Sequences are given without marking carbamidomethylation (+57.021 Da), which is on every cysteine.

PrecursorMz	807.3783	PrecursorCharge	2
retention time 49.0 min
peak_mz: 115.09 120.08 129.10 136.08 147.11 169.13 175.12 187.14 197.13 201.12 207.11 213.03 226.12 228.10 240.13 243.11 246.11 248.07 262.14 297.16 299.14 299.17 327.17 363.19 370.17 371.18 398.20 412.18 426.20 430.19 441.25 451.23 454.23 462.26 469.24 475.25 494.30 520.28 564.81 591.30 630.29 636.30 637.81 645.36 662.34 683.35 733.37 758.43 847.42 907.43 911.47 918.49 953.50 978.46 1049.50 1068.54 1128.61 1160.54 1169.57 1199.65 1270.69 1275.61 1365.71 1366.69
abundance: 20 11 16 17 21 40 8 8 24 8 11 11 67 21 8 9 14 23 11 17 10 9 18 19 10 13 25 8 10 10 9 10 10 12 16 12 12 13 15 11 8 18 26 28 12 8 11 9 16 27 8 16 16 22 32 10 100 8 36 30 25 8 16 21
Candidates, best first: {"(pyro)-QDLPQAMNAAEVTDK": 0.99}
Modifications: cyclisation to pyroglutamate on the N-terminus
Formula: C67H108N18O26S
Monoisotopic mass: 1612.7403 Da
Precursor neutral mass: 1612.742 Da
Residues whose order the peaks leave open: Q1-L3, P4-Q5
Explained peaks: 147.11 -> y1; 262.14 -> y2; 363.19 -> y3; 462.26 -> y4; 591.30 -> y5; 662.34 -> y6; 733.37 -> y7; 847.42 -> y8; 978.46 -> y9; 1049.50 -> y10; 637.81 -> y12(2+); 636.30 -> b6; 129.10 -> y1-H2O; 1160.54 -> y11-NH3

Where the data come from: The protein sample was treated with trypsin for digestion. Ion dissociation was performed by HCD.